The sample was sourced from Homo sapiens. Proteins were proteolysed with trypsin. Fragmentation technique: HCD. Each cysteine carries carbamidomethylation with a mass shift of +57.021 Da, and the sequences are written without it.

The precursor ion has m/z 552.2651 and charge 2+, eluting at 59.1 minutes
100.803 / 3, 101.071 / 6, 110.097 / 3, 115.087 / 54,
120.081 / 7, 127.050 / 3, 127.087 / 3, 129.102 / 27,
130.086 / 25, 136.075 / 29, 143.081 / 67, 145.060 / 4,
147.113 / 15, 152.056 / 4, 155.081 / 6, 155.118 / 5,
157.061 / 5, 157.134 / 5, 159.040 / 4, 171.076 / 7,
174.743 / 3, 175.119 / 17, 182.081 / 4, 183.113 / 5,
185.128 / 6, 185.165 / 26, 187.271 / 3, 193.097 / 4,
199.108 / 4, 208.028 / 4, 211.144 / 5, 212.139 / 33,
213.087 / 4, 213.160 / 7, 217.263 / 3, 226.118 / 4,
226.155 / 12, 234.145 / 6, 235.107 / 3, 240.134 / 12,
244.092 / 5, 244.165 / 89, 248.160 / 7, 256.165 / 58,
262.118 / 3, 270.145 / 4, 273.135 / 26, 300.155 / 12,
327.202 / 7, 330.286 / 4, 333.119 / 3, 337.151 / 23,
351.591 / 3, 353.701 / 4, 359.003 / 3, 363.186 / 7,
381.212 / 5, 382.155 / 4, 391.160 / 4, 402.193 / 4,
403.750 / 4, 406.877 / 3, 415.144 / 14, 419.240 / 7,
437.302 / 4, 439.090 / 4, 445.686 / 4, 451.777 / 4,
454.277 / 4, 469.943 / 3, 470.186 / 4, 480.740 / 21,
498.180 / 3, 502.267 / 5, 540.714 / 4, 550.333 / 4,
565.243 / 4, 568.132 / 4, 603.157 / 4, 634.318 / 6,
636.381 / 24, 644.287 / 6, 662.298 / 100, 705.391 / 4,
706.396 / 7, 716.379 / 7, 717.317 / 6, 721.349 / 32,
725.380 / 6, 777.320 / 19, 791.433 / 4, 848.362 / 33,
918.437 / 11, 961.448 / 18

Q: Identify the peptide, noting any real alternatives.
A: (+43.01)-VLADPSDDTK
Confidence: 0.99

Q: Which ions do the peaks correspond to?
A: a1 115.087, y1-H2O 129.102, y1-NH3 130.086, b1 143.081, y1 147.113, y2 248.160, b2 256.165, internal LAD 300.155, b3 327.202, y3 363.186, internal DPSD 415.144, y5 565.243, y6-H2O 644.287, y6 662.298, y7 777.320, y8 848.362, y9 961.448

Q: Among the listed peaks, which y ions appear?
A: y1, y2, y3, y5, y6, y7, y8 and y9.

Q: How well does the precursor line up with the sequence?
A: A theoretical m/z of 552.2644 puts the error at +1.3 ppm.

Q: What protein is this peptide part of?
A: Plectin (PLEC, Q15149), residues 2979 to 2988; number of other genes with the same peptide: 1.

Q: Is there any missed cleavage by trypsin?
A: There are none.